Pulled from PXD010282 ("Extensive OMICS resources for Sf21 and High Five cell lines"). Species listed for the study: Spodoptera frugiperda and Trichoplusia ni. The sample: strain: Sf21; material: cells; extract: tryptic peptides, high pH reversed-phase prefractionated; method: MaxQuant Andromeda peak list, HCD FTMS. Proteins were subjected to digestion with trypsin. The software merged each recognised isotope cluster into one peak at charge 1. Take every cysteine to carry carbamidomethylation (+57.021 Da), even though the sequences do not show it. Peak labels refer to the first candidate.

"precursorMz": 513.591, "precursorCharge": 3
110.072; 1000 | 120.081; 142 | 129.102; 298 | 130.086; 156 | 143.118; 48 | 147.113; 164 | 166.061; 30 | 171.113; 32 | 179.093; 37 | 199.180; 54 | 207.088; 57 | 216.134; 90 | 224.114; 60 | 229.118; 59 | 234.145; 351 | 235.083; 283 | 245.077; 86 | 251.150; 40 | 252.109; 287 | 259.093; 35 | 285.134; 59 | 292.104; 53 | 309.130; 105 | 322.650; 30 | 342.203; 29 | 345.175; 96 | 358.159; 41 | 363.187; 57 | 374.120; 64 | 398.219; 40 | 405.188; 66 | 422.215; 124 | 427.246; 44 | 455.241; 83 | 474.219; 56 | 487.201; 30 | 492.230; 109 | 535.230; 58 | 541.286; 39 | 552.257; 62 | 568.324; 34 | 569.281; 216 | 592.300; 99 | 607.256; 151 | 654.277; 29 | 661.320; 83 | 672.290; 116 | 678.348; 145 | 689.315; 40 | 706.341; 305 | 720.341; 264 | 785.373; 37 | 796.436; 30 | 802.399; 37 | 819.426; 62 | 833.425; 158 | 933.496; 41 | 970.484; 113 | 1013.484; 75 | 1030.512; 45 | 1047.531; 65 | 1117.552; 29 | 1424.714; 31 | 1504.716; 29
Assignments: imm. H at 110.072; imm. F at 120.081; y1-H2O+ at 129.102; y1-NH3+ at 130.086; int GI-CO at 143.118; y1+ at 147.113; int GI at 171.113; y2-H2O+ at 216.134; a2+ at 224.114; int LD at 229.118; y2+ at 234.145; b2-NH3+ at 235.083; int DE at 245.077; int HL at 251.150; b2+ at 252.109; int EE at 259.093; int FH at 285.134; b3-NH3+ at 292.104; b3+ at 309.130; int LLD at 342.203; y3-H2O+ at 345.175; int LDE at 358.159; y3+ at 363.187; int DEE at 374.120; int IFH at 398.219; b4-NH3+ at 405.188; b4+ at 422.215; int HGIF at 455.241; y4-H2O+ at 474.219; int LDEE at 487.201; y4+ at 492.230; a5+ at 541.286; b5-NH3+ at 552.257; b5+ at 569.281; y5+ at 607.256; a6+ at 678.348; b6-NH3+ at 689.315; b6+ at 706.341; y6+ at 720.341; b7-NH3+ at 802.399; b7+ at 819.426; y7+ at 833.425; y8+ at 970.484; b9-NH3+ at 1030.512; b9+ at 1047.531; y9+ at 1117.552; y12+ at 1424.714
Suggested sequence: NHGIFHLLDEESK
Certainty: 99%
Next best: none in contention
Modifications: none
Theoretical neutral mass: 1537.7525 Da
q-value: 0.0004
Neutral mass: 1537.751 Da